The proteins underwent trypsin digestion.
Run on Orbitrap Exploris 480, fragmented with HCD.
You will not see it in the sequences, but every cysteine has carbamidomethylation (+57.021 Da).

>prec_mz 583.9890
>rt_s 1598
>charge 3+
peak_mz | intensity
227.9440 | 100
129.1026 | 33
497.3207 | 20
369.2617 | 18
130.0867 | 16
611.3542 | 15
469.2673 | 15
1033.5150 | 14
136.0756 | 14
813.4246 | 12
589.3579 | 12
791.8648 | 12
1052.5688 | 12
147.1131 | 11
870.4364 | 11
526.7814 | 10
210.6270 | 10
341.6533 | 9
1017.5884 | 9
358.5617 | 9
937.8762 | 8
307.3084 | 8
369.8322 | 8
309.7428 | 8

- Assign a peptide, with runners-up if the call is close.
  RIVQNSN[+0.9840]GYKIVTEK
Reliability: very strong

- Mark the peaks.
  [(129.1026, "y(1)-H2O"), (497.3207, "b(4)"), (369.2617, "b(3)"), (130.0867, "y(1)-NH3"), (611.3542, "b(5)"), (469.2673, "y(8)++"), (1033.5150, "b(9)"), (136.0756, "imm Y"), (813.4246, "b(7)"), (589.3579, "y(5)"), (1052.5688, "y(9)"), (147.1131, "y(1)"), (870.4364, "b(8)"), (526.7814, "y(9)++")]

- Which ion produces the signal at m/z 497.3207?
  Peak at m/z 497.3207, assigned b(4): the first 4 residues (RIVQ), charge 1+.

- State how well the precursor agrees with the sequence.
  Error in ppm: +1.8 (calculated m/z 583.9880).

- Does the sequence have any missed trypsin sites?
  Yes, 2: after R1 and K10.

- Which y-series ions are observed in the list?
  y1, y5, y8 and y9.